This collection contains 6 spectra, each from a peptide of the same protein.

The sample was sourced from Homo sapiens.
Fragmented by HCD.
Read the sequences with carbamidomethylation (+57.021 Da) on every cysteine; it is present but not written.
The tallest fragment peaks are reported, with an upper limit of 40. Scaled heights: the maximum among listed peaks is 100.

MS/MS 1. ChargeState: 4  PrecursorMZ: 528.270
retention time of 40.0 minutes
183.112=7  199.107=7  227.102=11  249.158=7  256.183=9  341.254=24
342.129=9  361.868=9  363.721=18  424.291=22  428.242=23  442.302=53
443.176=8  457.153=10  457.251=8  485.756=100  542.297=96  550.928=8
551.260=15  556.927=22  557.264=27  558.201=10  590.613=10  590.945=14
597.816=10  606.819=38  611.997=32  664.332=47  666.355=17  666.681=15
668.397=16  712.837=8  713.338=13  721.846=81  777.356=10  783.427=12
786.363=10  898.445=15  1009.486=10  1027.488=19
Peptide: KLVTPEDDELDELRPGQR
Estimated confidence: probable, 90%
Peak identities: int TP at 199.107 | int PE at 227.102 | b3 at 341.254 | int PED at 342.129 | y9(3+) at 361.868 | y6(2+) at 363.721 | b4-18 at 424.291 | y7(2+) at 428.242 | b4 at 442.302 | int TPED at 443.176 | int PEDD at 457.153 | y4 at 457.251 | y8(2+) at 485.756 | y9(2+) at 542.297 | y14(3+) at 556.927 | y14(3+)+i at 557.264 | y15(3+) at 590.613 | y15(3+)+i at 590.945 | y10-18(2+) at 597.816 | y10(2+) at 606.819 | y11(2+) at 664.332 | b6 at 668.397 | y12-18(2+) at 712.837 | y12-17(2+) at 713.338 | y12(2+) at 721.846 | y13-18(2+) at 777.356 | b7 at 783.427 | y13(2+) at 786.363 | b8 at 898.445 | b9-18 at 1009.486 | b9 at 1027.488

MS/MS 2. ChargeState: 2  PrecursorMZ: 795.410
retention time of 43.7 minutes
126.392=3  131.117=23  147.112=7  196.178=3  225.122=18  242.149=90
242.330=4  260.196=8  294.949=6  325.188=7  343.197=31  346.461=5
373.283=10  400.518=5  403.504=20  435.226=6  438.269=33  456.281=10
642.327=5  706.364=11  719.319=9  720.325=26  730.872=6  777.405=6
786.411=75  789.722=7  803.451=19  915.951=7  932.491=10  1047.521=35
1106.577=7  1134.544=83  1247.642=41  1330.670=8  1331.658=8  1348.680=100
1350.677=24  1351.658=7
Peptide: LQTLSDESDEVILK
Estimated confidence: probable, 90%
Peak identities: y1 at 147.112 | b2-17 at 225.122 | b2 at 242.149 | y2 at 260.196 | b3-18 at 325.188 | b3 at 343.197 | y3 at 373.283 | b4-18 at 438.269 | b4 at 456.281 | precursor-18(2+) at 786.411 | y7 at 803.451 | y8 at 932.491 | y9 at 1047.521 | y10 at 1134.544 | y11 at 1247.642 | y12-18 at 1330.670 | y12-17 at 1331.658 | y12 at 1348.680

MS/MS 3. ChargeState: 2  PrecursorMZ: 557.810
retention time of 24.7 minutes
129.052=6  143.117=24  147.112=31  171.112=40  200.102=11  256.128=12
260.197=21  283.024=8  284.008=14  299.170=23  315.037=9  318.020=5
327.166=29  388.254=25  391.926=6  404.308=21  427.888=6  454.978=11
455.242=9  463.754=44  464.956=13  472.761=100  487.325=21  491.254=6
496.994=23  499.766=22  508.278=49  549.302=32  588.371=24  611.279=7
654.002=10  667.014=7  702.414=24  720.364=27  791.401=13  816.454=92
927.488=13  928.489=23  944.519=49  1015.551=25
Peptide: VAQNNTVQIK
Estimated confidence: confident, 99%
Peak identities: a2 at 143.117 | y1 at 147.112 | b2 at 171.112 | int AQ at 200.102 | y2 at 260.197 | b3 at 299.170 | y3 at 388.254 | y8-18(2+) at 463.754 | y8(2+) at 472.761 | y4 at 487.325 | y9-17(2+) at 499.766 | y9(2+) at 508.278 | precursor-17(2+) at 549.302 | y5 at 588.371 | b6-17 at 611.279 | y6 at 702.414 | y7 at 816.454 | y8-17 at 927.488 | y8 at 944.519 | y9 at 1015.551

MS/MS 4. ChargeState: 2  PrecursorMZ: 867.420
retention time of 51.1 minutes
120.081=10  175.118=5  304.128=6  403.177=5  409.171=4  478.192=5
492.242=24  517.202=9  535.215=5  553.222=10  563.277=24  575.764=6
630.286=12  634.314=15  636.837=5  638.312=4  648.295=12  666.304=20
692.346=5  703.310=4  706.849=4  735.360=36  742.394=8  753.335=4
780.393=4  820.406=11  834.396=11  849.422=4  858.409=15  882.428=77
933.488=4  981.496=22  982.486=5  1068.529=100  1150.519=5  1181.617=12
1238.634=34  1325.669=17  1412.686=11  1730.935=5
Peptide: SSFSSGISVFTAASTER
Estimated confidence: confident, 99%
Peak identities: imm(F) at 120.081 | y1 at 175.118 | b3-18 at 304.128 | b4 at 409.171 | b5-18 at 478.192 | y4 at 492.242 | b6-18 at 535.215 | b6 at 553.222 | y5 at 563.277 | y6 at 634.314 | a7 at 638.312 | b7-18 at 648.295 | b7 at 666.304 | y14(2+) at 706.849 | y7 at 735.360 | b8 at 753.335 | y15(2+) at 780.393 | b9-18 at 834.396 | precursor-18(2+) at 858.409 | y8 at 882.428 | y9 at 981.496 | y10 at 1068.529 | y11 at 1181.617 | y12 at 1238.634 | y13 at 1325.669 | y14 at 1412.686

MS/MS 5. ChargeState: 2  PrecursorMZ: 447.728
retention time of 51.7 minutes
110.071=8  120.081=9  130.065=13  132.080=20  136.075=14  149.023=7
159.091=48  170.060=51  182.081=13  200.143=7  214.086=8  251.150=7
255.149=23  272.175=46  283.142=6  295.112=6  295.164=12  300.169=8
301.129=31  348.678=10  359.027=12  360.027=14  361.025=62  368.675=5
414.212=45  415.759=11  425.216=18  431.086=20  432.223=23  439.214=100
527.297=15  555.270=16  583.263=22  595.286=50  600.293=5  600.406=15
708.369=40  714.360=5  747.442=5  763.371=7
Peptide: WLYHLY
Estimated confidence: confident, 99%
Peak identities: imm(H) at 110.071 | imm(Y) at 136.075 | imm(W) at 159.091 | y1 at 182.081 | int HL at 251.150 | a2 at 272.175 | y2 at 295.164 | b2 at 300.169 | int YH at 301.129 | y3-18 at 414.212 | y3 at 432.223 | precursor-17(2+) at 439.214 | int LYHL at 527.297 | y4 at 595.286 | b4 at 600.293 | y5 at 708.369

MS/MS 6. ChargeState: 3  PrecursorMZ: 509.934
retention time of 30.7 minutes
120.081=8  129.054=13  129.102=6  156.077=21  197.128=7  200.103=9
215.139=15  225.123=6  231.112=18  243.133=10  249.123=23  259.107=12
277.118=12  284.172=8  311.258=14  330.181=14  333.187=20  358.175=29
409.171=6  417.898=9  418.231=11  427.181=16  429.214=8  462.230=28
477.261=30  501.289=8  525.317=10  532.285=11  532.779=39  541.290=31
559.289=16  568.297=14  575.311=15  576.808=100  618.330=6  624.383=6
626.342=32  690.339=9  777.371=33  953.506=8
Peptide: EFVAQNNTVQIKH
Estimated confidence: confident, 99%
Peak identities: imm(F) at 120.081 | y1 at 156.077 | int AQ at 200.103 | a2 at 249.123 | b2-18 at 259.107 | b2 at 277.118 | y2 at 284.172 | b3-18 at 358.175 | y11(3+) at 417.898 | y11(3+)+i at 418.231 | b4-18 at 429.214 | y8(2+) at 477.261 | y4 at 525.317 | y9-18(2+) at 532.285 | y9-17(2+) at 532.779 | y9(2+) at 541.290 | y10-17(2+) at 568.297 | y10(2+) at 576.808 | y5 at 624.383 | y11(2+) at 626.342 | y8 at 953.506

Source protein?
Protein VAC14 homolog (VAC14, Q08AM6).

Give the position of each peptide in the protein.
EFVAQNNTVQIKH (39-51), VAQNNTVQIK (41-50), KLVTPEDDELDELRPGQR (330-347), SSFSSGISVFTAASTER (374-390), WLYHLY (424-429), LQTLSDESDEVILK (448-461).

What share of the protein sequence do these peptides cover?
They account for 68 of the protein's 782 residues (9%).